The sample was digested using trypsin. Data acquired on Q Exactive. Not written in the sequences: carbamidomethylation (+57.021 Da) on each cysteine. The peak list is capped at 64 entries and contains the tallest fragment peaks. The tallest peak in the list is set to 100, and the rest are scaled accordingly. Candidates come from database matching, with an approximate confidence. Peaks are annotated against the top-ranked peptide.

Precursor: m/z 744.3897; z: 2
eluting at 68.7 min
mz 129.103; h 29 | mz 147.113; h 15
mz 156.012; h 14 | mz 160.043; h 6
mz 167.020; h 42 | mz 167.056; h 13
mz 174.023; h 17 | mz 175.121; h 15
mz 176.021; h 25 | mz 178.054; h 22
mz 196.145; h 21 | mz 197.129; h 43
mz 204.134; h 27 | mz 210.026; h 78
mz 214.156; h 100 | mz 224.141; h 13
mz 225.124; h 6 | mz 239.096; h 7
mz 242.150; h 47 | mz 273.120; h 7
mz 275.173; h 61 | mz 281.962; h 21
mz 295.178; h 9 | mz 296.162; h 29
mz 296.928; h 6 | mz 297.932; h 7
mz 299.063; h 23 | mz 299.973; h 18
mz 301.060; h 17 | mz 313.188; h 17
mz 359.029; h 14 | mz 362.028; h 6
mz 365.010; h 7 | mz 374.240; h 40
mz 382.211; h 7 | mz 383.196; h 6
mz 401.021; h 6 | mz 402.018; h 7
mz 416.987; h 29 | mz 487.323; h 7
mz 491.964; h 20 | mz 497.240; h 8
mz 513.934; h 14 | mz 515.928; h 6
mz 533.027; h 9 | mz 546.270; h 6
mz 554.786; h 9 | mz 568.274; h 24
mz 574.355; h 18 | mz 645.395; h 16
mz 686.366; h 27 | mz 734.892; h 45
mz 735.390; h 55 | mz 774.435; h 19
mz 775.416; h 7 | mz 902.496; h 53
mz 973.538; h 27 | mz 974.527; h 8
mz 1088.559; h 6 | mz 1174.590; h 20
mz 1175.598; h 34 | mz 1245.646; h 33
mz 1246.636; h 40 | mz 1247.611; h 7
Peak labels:
mz,ion
147.11,y1 +K
204.13,y2 +G
275.17,y3 +A
374.24,y4 +V
487.32,y5 +I
574.36,y6 +S
645.40,y7 +A
774.44,y8 +E
902.50,y10 +GA
973.54,y11 +A
1088.56,y12 +N(deam)
1175.60,y13 +S
1246.64,y14 +A
242.15,b2 +QI
313.19,b3 +A
129.10,y1-H2O
224.14,b2-H2O
225.12,b2-NH3
295.18,b3-H2O
296.16,b3-NH3
382.21,b4-H2O
383.20,b4-NH3
497.24,b5-H2O
568.27,b6-H2O
214.16,a2
735.39,precursor-H2O^2+
Suggested sequence: QIASN(deam)AGAEASIVAGK - high
Modified residues: deamidation on N5
Theoretical neutral mass: 1486.7627 Da
Precursor mass error: +1.4 ppm
Intensity explained: 51%
Cleavages seen: 13 of 15
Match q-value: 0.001
Order not shown by the fragments: Q1-I2, G7-A8